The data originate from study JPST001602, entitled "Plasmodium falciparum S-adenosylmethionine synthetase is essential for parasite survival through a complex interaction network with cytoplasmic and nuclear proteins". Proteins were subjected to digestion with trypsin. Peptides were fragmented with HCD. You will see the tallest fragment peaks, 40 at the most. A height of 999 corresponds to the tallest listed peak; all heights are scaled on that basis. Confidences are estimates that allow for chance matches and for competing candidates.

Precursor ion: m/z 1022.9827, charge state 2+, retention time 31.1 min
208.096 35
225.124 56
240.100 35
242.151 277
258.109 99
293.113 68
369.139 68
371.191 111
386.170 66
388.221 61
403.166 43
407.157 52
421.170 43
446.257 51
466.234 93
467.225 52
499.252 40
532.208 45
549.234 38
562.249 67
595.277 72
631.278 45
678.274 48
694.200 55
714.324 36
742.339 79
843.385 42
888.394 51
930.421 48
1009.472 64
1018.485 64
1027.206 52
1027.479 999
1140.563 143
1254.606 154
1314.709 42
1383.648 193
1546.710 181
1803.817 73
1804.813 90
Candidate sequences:
1) IQEQYENLPSTFESTMK (confidence 0.99)
Mass error: +2.4 ppm
Matched intensity: 83%
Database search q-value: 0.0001
Precursor neutral mass: 2043.951 Da
Peak identities: b2-17 (225.124) | int QE-18 (240.100) | b2 (242.151) | int QE (258.109) | int YE (293.113) | b3 (371.191) | int QEQ (386.170) | int YEN (407.157) | int EQY (421.170) | y4 (466.234) | b4 (499.252) | int QEQY (549.234) | int PSTFE (562.249) | y5 (595.277) | y6 (742.339) | y7 (843.385) | y8 (930.421) | y9-18 (1009.472) | b8 (1018.485) | y9 (1027.479) | y10 (1140.563) | y11 (1254.606) | y12 (1383.648) | y13 (1546.710) | y15 (1803.817) | y15 M+1 (1804.813)